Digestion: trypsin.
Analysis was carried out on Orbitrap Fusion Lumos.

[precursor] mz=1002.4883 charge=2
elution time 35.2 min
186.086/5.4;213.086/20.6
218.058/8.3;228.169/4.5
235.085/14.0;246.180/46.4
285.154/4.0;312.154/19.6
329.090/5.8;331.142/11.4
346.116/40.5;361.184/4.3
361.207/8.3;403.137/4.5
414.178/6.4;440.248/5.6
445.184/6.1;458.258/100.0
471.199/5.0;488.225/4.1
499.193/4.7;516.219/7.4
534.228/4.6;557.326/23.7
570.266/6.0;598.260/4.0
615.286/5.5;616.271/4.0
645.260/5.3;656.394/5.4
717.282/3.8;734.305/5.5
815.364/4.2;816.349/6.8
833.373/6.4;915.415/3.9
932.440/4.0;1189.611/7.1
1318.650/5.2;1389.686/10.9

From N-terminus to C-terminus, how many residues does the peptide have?
19 residues.

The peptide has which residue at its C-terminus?
That is lysine (K).

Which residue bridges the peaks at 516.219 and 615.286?
That is a gap of 99.067, so it matches valine (V) (residue mass 99.068).

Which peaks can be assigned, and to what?
246.180 is y2+ +VK | 361.207 is y3+ +D | 458.258 is y4+ +P | 557.326 is y5+ +V | 656.394 is y6+ +V | 1189.611 is y11+ | 1318.650 is y12+ +E | 1389.686 is y13+ +A | 331.142 is b3+ +GIC(cam) | 516.219 is b5+ +GQ | 615.286 is b6+ +V | 815.364 is b8+ +AE | 228.169 is y2-H2O+ | 440.248 is y4-H2O+ | 499.193 is b5-NH3+ | 598.260 is b6-NH3+ | 488.225 is a5+ | 186.086 is int(GQ) | 213.086 is int(PD) | 218.058 is int(C(cam)G) | 285.154 is int(GQV) | 312.154 is int(VPD) | 346.116 is int(C(cam)GQ) | 361.184 is int(NFV) | 445.184 is int(C(cam)GQV)

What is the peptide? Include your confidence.
GIC(cam)GQVAESNANFVVPDVK (0.99)

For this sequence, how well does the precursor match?
The m/z should be 1002.4964 in theory, so the error is -8.1 ppm.

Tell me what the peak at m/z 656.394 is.
It is y6+ at m/z 656.394: the last 6 residues (VVPDVK), charge 1+.

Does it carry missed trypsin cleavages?
No site was missed.